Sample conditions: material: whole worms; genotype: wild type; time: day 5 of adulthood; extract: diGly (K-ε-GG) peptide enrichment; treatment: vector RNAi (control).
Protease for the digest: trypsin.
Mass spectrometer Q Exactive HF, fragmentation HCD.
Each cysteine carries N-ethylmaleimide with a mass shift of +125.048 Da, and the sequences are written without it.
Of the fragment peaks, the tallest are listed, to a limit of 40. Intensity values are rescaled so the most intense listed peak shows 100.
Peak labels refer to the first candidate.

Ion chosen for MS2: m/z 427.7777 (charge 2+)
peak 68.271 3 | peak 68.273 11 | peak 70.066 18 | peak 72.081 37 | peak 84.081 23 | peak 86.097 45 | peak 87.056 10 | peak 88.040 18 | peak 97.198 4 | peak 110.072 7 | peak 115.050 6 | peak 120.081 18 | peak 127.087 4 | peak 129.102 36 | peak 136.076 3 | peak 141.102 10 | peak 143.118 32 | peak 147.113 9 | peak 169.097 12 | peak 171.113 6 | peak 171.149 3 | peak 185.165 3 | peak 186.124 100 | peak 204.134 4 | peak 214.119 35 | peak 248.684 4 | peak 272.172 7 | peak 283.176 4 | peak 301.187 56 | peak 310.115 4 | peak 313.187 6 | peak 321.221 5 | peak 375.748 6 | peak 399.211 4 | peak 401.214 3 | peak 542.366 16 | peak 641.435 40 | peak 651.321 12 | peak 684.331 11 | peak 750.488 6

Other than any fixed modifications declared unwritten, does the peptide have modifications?
None to report.

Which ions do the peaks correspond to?
147.11 = y1 +K; 204.13 = y2 +G; 301.19 = y3 +P; 542.37 = y5 +IK; 641.44 = y6 +V; 321.22 = y6++; 214.12 = b2 +NV; 313.19 = b3 +V; 129.10 = y1-H2O; 283.18 = y3-H2O; 87.06 = a1; 186.12 = a2; 70.07 = immonium P; 72.08 = immonium V; 84.08 = immonium K-NH3; 86.10 = immonium L/I

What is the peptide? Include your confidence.
1) NVVIKPGK	very high

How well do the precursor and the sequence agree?
The theoretical value, m/z 427.7765, yields a relative error of +2.7 ppm.

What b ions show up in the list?
b2 and b3.

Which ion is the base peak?
Identity of m/z 186.124: a2 - the first 2 residues (NV), charge 1+, minus CO.